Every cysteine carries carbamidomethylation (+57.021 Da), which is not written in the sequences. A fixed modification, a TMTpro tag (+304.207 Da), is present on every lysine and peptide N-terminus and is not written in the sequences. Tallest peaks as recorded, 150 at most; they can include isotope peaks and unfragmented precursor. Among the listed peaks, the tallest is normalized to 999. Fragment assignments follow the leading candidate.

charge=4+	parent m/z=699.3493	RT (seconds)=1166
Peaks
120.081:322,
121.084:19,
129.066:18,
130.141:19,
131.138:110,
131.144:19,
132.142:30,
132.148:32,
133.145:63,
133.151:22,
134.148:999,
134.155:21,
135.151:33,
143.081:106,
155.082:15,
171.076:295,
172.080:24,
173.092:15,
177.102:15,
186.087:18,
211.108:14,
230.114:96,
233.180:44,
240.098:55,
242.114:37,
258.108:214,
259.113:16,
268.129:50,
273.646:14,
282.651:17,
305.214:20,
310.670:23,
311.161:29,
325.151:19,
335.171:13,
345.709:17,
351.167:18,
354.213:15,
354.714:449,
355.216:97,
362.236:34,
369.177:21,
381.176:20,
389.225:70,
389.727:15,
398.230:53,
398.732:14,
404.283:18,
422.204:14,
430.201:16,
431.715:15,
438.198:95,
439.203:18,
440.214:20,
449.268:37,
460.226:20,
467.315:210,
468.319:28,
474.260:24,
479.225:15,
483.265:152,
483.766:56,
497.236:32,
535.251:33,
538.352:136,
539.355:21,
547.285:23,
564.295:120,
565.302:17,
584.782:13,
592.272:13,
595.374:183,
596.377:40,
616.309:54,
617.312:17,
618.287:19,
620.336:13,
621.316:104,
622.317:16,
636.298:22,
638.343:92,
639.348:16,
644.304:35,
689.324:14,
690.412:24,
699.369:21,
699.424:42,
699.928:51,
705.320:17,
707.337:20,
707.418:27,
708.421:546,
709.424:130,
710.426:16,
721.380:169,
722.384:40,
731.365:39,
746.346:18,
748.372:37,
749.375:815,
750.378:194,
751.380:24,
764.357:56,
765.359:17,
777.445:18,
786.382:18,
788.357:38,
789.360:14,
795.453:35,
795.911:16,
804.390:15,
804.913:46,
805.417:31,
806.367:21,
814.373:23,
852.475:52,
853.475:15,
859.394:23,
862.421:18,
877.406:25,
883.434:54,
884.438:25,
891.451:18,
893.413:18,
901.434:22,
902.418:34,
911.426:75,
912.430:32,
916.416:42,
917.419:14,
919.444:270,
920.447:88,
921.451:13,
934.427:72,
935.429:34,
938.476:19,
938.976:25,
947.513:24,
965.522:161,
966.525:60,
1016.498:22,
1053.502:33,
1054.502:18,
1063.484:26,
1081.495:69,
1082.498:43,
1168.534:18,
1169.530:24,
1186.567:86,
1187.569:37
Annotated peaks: -
Candidates, best first: no reliable match

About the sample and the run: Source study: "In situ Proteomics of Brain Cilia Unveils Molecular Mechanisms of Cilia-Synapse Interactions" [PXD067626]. The sample analysed here came from Mus musculus. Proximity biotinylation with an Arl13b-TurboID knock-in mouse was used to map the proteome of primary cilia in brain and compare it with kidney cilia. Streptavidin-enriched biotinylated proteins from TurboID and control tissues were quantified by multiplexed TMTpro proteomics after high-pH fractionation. Sample details: extract: streptavidin-enriched biotinylated proteins; fraction: fraction 5. The proteins underwent trypsin digestion. Note that fragmentation was by HCD.